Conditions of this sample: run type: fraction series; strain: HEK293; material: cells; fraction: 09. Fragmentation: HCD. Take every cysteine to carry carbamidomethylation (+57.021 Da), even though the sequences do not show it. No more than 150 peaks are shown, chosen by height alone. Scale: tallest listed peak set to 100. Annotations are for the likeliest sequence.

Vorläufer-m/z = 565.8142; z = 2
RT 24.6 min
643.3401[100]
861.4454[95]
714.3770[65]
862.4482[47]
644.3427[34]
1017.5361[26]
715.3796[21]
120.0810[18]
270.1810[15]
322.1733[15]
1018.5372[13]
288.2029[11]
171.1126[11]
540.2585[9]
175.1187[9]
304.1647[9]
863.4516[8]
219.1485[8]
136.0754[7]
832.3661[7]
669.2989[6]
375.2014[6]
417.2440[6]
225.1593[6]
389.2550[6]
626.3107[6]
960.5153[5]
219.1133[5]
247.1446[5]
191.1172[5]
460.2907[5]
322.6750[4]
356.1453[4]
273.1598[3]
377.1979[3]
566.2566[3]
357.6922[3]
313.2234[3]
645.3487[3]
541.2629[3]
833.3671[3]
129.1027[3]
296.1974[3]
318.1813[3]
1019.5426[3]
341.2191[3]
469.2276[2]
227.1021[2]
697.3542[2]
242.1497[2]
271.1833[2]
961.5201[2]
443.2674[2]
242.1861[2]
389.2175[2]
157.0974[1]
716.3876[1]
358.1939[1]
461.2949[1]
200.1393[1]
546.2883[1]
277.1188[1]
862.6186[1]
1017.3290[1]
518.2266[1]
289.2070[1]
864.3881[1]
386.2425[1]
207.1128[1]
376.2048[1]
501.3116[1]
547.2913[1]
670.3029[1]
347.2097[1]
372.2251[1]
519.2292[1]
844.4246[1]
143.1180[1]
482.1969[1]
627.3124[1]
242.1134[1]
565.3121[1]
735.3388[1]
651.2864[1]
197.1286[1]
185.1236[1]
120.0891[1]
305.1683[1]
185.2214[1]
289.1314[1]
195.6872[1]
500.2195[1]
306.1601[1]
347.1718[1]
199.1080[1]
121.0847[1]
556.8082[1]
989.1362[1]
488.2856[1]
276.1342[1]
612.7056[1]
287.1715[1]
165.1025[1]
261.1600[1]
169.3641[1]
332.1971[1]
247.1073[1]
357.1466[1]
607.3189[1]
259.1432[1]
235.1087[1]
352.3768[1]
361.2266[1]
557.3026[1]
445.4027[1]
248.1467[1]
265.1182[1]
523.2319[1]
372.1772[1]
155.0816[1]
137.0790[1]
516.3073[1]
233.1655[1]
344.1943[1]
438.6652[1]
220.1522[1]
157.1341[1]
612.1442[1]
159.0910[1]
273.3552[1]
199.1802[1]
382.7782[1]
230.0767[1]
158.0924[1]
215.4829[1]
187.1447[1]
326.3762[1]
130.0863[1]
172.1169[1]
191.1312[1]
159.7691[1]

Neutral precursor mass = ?
1129.614 Da, obtained as 2 × (m/z − 1.00728).

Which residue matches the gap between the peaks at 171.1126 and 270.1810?
Here the gap is 99.0684, a match for valine (V) with its residue mass of 99.0684.

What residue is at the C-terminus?
Arginine (R).

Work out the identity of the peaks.
mz,ion
175.1187,y1 +R
288.2029,y2 +L
546.2883,y4 +EE
643.3401,y5 +P
322.1733,y5^2
357.6922,y6^2 +A
861.4454,y7 +F
960.5153,y8 +V
1017.5361,y9 +G
171.1126,b2 +LG
270.1810,b3 +V
488.2856,b5 +FA
714.3770,b7 +PE
158.0924,y1-NH3
626.3107,y5-NH3
697.3542,y6-NH3
844.4246,y7-NH3
143.1180,a2
242.1861,a3
460.2907,a5
556.8082,precursor-H2O^2
557.3026,precursor-NH3^2
129.1027,internal-GV-CO
157.0974,internal-GV
191.1172,internal-FA-CO
199.1080,internal-PE-CO
219.1133,internal-FA
219.1485,internal-VF-CO
227.1021,internal-PE
247.1446,internal-VF
304.1647,internal-GVF
318.1813,internal-VFA
356.1453,internal-PEE
372.1772,internal-EEL
375.2014,internal-GVFA
469.2276,internal-PEEL
120.0810,imm(F)
121.0847,imm(F) 13C
172.1169,b2 13C
220.1522,internal-VF-CO 13C
248.1467,internal-VF 13C
271.1833,b3 13C
289.2070,y2 13C
305.1683,internal-GVF 13C
322.6750,y5^2 13C
357.1466,internal-PEE 13C
358.1939,y6^2 13C
376.2048,internal-GVFA 13C
461.2949,a5 13C
627.3124,y5-NH3 13C
644.3427,y5 13C
645.3487,y5 13C2
715.3796,b7 13C
716.3876,b7 13C2
862.4482,y7 13C
863.4516,y7 13C2
961.5201,y8 13C
1018.5372,y9 13C
1019.5426,y9 13C2

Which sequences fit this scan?
LGVFAPEELR, probability 0.99

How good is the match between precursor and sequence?
Taking 565.8139 as the calculated m/z, the error equals +0.6 ppm.

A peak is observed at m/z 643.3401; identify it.
That's y5 at m/z 643.3401, in other words the last 5 residues (PEELR), charge 1+.

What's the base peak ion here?
m/z 643.3401, ion y5, the last 5 residues (PEELR), charge 1+.